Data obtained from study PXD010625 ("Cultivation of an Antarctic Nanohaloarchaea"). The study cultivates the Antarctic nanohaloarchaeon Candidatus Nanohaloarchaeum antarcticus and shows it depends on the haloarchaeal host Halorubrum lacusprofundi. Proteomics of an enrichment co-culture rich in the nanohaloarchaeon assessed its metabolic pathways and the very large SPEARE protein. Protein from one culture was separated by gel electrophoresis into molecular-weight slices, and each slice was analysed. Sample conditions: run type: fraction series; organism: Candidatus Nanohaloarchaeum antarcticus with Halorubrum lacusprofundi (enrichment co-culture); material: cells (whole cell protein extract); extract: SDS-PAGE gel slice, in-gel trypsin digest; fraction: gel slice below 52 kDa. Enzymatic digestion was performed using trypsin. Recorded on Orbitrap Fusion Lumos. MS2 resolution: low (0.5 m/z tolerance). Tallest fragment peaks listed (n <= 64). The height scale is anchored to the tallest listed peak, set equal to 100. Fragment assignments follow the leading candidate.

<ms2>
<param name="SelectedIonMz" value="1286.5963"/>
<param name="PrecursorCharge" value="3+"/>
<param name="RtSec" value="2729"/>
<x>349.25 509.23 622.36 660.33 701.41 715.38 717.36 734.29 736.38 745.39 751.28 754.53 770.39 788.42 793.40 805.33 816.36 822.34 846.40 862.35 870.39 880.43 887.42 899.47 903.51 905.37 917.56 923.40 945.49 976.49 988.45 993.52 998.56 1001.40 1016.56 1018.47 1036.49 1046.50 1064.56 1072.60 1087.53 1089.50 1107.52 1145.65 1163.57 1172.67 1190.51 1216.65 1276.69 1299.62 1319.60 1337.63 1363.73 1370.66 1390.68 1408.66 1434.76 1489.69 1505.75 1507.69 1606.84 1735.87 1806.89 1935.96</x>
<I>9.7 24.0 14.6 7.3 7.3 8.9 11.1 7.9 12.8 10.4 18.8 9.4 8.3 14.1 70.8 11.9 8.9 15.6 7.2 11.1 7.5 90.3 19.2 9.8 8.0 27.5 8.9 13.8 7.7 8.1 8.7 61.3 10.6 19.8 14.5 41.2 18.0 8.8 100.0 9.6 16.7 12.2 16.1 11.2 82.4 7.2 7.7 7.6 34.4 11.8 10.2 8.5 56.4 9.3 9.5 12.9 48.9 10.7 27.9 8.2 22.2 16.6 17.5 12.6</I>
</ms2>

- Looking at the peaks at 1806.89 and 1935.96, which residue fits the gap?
  The gap is 129.07, which matches glutamate (E), residue mass 129.04.

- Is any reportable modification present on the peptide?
  Yes, specifically carbamidomethylation on C16 and carbamidomethylation on C35.

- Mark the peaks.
    349.25 y3 +SDK
  509.23 y4 +C[Carbamidomethyl]
  622.36 y5 +L
  736.38 y6 +N
  793.40 y7 +G
  880.43 y8 +S
  993.52 y9 +L
  1064.56 y10 +A
  1163.57 y11 +V
  1276.69 y12 +L
  1363.73 y13 +S
  1434.76 y14 +A
  1505.75 y15 +A
  1606.84 y16 +T
  1735.87 y17 +E
  1806.89 y18 +A
  1935.96 y19 +E
  751.28 b7
  822.34 b8 +A
  923.40 b9 +T
  1036.49 b10 +I
  1107.52 b11 +A
  1337.63 b13 +TE
  1408.66 b14 +A
  1507.69 b15 +V
  754.53 b15++
  862.35 y8-H2O
  976.49 y9-NH3
  1046.50 y10-H2O
  1145.65 y11-H2O
  1216.65 y24-H2O++
  734.29 b7-NH3
  805.33 b8-NH3
  905.37 b9-H2O
  1089.50 b11-H2O
  1190.51 b12-H2O
  1319.60 b13-H2O
  1390.68 b14-H2O
  1018.47 b10-H2O or y20++
  1087.53 y22-NH3++ or y22-H2O++
  1489.69 b15-H2O or b30++

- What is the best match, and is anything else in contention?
  DAMGMNMATIATEAVC[Carbamidomethyl]GVVEAETAASLVALSGNLC[Carbamidomethyl]SDK
Confidence in the match: firm, 99%
Could also be: nothing close

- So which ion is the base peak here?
  m/z 1064.56 represents y10, namely the last 10 residues (ALSGNLCSDK), charge 1+.